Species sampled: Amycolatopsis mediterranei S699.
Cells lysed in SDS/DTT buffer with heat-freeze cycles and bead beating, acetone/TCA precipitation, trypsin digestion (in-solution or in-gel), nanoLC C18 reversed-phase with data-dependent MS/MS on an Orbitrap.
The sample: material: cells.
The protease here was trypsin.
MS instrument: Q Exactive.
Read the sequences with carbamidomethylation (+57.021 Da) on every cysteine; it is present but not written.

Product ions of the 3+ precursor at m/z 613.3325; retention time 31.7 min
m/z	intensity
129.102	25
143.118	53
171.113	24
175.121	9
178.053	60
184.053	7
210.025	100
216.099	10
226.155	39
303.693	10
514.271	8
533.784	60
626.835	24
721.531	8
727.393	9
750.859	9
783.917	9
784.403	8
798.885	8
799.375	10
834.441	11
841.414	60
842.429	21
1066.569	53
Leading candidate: AVTNTVSVPKPTEGPAGGR
Match probability: 0.90
Formula: C78H132N24O27 | Precursor error: +3.4 ppm | Explained intensity: 57% | Bonds covered: 7 of 18 | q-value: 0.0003 | Organism: Amycolatopsis mediterranei | Observed mass: 1836.976 Da | Residues the ladder does not order: A1-V2, N4-V6, S7-V8, P9-K10, P11-E13, G14-G18
Peak annotations: [(841.41, "y9"), (533.78, "y11++"), (143.12, "a2"), (1066.57, "y11"), (226.16, "int PK"), (626.84, "y13++"), (171.11, "b2"), (834.44, "y17++"), (216.10, "int TN"), (783.92, "y16++"), (175.12, "y1"), (514.27, "y6")]